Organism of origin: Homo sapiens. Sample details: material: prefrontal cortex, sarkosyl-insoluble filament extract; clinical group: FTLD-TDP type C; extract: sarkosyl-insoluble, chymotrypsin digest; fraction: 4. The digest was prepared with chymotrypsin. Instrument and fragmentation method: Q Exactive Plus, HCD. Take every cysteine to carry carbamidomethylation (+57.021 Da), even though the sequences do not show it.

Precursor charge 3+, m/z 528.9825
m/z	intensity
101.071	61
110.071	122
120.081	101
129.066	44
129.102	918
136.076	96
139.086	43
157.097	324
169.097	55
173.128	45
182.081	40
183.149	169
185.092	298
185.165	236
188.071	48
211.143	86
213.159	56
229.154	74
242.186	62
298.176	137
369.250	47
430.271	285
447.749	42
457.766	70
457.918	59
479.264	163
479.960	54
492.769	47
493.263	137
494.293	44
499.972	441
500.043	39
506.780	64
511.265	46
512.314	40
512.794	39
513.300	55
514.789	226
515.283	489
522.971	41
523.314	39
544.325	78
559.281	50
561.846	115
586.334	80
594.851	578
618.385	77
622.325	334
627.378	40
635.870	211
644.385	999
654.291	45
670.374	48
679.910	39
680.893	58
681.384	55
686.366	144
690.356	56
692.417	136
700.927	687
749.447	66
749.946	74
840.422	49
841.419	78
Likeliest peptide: SPIVTVEPRRRKF (0.99)
Elemental formula: C71H121N23O18
Calculated monoisotopic mass: 1583.9260 Da
Precursor neutral mass: 1583.926 Da
Peak identities: 120.081 [immonium F], 157.097 [a2], 183.149 [int. PI-CO], 185.092 [b2], 185.165 [int. IV-CO], 211.143 [int. PI], 213.159 [int. IV], 298.176 [b3], 430.271 [y6 2+], 499.972 [y12 3+], 544.325 [y8 2+], 586.334 [y9-NH3 2+], 594.851 [y9 2+], 635.870 [y10-NH3 2+], 644.385 [y10 2+], 692.417 [y11-NH3 2+], 700.927 [y11 2+], 749.447 [y12 2+], 749.946 [y12 2+ isotope]